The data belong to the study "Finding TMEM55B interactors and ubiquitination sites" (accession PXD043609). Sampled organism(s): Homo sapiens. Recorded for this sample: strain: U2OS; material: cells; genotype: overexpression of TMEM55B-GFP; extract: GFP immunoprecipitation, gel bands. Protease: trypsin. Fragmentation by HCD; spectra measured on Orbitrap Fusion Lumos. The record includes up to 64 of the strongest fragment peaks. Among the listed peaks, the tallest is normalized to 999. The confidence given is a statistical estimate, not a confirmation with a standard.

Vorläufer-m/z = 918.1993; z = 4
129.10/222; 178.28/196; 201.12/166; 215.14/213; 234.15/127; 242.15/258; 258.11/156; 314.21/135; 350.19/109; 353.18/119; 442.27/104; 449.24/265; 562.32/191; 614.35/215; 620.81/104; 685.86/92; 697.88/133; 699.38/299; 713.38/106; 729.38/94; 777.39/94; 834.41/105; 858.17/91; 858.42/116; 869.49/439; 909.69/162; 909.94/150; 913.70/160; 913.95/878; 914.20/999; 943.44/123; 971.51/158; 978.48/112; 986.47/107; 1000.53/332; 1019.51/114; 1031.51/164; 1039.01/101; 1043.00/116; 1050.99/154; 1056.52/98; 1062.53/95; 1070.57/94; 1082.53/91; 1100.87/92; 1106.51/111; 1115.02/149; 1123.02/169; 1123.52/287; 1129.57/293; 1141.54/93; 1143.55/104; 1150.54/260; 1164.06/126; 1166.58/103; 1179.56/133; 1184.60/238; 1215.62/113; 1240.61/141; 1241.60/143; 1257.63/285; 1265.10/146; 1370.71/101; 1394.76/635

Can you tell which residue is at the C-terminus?
Residue: lysine (K).

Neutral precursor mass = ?
The m/z less the proton mass (1.00728), all multiplied by 4, is 3668.768 Da.

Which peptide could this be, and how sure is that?
1. ELQDEKAELQKIC[Carbamidomethyl]EEQEQALQEMGLHLSQSK, probability 99%

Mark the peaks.
y1-H2O (129.10), int LS (201.12), a2 (215.14), y2 (234.15), int LQ (242.15), int EQ (258.11), y6^2 (350.19), b3-H2O (353.18), int KAEL (442.27), y4 (449.24), y5 (562.32), y11-NH3^2 (620.81), y12^2 (685.86), y6 (699.38), b12^2 (713.38), y8 (869.49), p-H2O^4 (913.70), b8 (943.44), y17^2 (978.48), b16^2 (986.47), y9 (1000.53), y18^2 (1043.00), b17^2 (1050.99), b9 (1056.52), b18-NH3^2 (1106.51), b18^2 (1115.02), y19^2 (1123.02), y19^2 isotope (1123.52), y10 (1129.57), b19-H2O^2 (1141.54), b19^2 (1150.54), b10-H2O (1166.58), y20^2 (1179.56), y11-NH3 (1240.61), y11-NH3 isotope (1241.60), y11 (1257.63), y12 (1370.71)